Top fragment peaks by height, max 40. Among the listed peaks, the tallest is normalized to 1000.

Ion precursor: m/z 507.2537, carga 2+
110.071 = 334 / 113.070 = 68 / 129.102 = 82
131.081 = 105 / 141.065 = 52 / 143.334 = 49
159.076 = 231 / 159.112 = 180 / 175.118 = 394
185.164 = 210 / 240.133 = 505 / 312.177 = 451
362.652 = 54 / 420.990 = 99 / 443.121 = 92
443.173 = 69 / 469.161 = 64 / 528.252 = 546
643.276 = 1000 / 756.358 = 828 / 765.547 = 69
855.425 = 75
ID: ASVIDSEHR (secure, 99%)
Mods: none; Formula: C41H68N14O16; Precursor mass error: -0.9 ppm; Matched intensity: 81%; Bond coverage: 6 of 8; Order not shown by the fragments: A1-S2, S6-E7
Peak labels: {"Imm-H": 110.071, "a2+": 131.081, "b2-H2O+": 141.065, "b2+": 159.076, "y1+": 175.118, "b3-H2O+": 240.133, "y2+": 312.177, "y4+": 528.252, "y5+": 643.276, "y6+": 756.358, "y7+": 855.425}

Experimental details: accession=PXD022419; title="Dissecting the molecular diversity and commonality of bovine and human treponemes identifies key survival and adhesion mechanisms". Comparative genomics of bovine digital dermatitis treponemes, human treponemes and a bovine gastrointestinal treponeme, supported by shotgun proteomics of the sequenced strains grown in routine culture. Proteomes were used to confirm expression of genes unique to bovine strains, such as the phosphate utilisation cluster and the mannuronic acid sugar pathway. Conditions of this sample: material: cell pellet. Proteolytic enzyme: trypsin. Which instrument? Q Exactive.